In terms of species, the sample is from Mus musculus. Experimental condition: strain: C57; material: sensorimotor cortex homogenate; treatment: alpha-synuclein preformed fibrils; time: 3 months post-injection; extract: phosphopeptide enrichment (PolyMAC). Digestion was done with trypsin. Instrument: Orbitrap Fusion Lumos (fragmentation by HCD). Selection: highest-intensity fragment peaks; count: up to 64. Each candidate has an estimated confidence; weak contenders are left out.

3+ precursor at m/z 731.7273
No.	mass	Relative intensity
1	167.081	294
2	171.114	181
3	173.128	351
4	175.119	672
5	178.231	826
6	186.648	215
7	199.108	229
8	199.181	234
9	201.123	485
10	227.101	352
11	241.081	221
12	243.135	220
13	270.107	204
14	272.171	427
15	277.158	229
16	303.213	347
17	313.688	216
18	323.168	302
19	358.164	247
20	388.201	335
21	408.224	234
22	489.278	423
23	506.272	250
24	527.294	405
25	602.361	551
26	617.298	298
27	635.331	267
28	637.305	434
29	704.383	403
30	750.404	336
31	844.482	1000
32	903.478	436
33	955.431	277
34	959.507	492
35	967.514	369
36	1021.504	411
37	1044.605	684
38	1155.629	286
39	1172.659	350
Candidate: MKQVEELYQSLLELGEKR
Estimated confidence: near certain
Modified residues: none; Elemental formula: C96H161N25O31S; Precursor mass error: +4.1 ppm; Cleavages seen: 9 of 17; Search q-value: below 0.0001; Protein match: Spectrin alpha chain, non-erythrocytic 1 (Sptan1, P16546); Order not fixed by the main ion series: M1-K2, V4-Y8, S10-L11, L12-E13, G15-E16
Peak annotations: y1 = 175.119 | y2 = 303.213 | y4 = 489.278 | y5 = 602.361 | y7 = 844.482 | y9 = 1044.605 | y10 = 1172.659 | y15^2+ = 903.478 | y16^2+ = 967.514 | b3 = 388.201 | b8 = 1021.504 | y10-NH3 = 1155.629 | int(LG) = 171.114 | int(SL-CO) = 173.128 | int(SL) = 201.123 | int(EL) = 243.135